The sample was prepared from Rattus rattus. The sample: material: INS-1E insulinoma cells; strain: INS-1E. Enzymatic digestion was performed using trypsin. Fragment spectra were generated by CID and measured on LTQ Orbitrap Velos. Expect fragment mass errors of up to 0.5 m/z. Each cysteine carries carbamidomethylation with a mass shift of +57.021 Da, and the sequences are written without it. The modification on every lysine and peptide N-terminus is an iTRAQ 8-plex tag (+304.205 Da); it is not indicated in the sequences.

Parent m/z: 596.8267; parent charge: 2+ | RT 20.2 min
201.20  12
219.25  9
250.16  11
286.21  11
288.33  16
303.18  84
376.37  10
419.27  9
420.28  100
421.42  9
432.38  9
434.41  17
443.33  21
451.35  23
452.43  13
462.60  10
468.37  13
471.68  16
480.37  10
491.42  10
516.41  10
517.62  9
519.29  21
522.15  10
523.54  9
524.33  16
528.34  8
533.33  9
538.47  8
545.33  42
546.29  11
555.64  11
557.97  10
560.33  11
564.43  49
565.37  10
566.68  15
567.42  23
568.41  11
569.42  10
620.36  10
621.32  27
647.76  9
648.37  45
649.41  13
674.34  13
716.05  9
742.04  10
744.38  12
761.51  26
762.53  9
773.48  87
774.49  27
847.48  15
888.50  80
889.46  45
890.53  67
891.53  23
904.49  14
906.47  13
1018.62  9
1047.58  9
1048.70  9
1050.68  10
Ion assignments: 303.18 = y2+ +QR, 432.38 = y3+ +E, 545.33 = y4+ +L, 674.34 = y5+ +E, 773.48 = y6+ +V, 420.28 = b1+ +D, 519.29 = b2+ +V, 648.37 = b3+ +E, 761.51 = b4+ +L, 890.53 = b5+ +E, 1018.62 = b6+ +Q, 286.21 = y2-NH3+, 528.34 = y4-NH3+, 491.42 = a2+, 620.36 = a3+, 421.42 = b1+ isotope, 546.29 = y4+ isotope, 649.41 = b3+ isotope, 762.53 = b4+ isotope, 774.49 = y6+ isotope, 891.53 = b5+ isotope
Peptide: DVELEQR 99%
PTMs: only the fixed ones
Elemental formula: C43[13C]7H85N14[15N]O18
Mass error: -1.2 ppm
Explained intensity: 49%
Protein match: DOP1 leucine zipper like protein A (Dop1a, D4A0Y2)
Position in protein: 2155-2161
Neutral mass: 1191.639 Da